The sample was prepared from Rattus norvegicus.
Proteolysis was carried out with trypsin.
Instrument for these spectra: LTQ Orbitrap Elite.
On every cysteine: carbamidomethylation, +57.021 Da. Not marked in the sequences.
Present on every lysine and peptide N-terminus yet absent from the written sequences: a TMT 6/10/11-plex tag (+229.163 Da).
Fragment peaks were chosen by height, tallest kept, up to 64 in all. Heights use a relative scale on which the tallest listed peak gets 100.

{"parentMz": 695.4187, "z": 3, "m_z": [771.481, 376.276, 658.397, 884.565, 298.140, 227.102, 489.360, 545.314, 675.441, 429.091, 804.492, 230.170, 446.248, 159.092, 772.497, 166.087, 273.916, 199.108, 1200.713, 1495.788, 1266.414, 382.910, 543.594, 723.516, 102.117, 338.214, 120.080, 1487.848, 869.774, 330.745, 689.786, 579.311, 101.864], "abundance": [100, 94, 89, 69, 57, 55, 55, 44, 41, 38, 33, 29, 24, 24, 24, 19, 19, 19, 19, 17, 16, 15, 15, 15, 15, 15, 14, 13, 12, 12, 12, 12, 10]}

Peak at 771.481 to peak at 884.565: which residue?
The step is 113.084; leucine or isoleucine (L/I) has residue mass 113.084 and matches it.

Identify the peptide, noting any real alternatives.
TDVIILPEAVEWIK (confident)

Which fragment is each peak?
{"376.28": "y1+ +K", "489.36": "y2+ +I", "675.44": "y3+ +W", "804.49": "y4+ +E", "446.25": "b2+ +TD", "545.31": "b3+ +V", "658.40": "b4+ +I", "771.48": "b5+ +I", "884.57": "b6+ +L", "199.11": "internal PE-CO", "227.10": "internal PE", "298.14": "internal PEA", "159.09": "W immonium", "230.17": "intact tag"}

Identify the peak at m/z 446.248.
For m/z 446.248, the assignment is b2+: the first 2 residues (TD), charge 1+.

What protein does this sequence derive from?
Endoplasmic reticulum aminopeptidase 1 (Erap1, Q9JJ22), residues 575 to 588.

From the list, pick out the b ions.
b2, b3, b4, b5 and b6.